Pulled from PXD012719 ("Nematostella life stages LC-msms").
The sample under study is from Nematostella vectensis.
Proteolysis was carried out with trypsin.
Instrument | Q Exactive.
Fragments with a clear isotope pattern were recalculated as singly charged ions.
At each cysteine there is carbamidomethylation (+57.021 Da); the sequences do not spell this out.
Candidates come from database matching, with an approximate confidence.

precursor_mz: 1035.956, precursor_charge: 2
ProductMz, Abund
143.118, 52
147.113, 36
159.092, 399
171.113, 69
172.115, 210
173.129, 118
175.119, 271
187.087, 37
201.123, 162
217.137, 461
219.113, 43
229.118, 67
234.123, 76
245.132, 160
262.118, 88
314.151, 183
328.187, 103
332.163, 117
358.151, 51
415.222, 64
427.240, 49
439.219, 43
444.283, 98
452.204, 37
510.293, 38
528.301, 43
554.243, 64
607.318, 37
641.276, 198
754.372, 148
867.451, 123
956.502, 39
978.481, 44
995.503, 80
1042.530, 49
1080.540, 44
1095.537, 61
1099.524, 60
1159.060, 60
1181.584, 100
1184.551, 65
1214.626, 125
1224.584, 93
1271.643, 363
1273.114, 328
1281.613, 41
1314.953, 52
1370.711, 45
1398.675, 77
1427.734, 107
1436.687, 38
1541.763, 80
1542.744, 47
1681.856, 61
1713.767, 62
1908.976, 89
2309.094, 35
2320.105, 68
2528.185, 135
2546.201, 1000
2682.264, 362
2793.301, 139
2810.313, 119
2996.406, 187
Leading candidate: (carb)-GAWGDGSSEWQLLSDYEK, probability 0.70
Explained peaks:
y1	147.113
W immonium	159.092
b3	358.151
y3	439.219
y4	554.243
y5	641.276
y7	867.451
y8-NH3	978.481
y8	995.503
y9	1181.584
y15	1713.767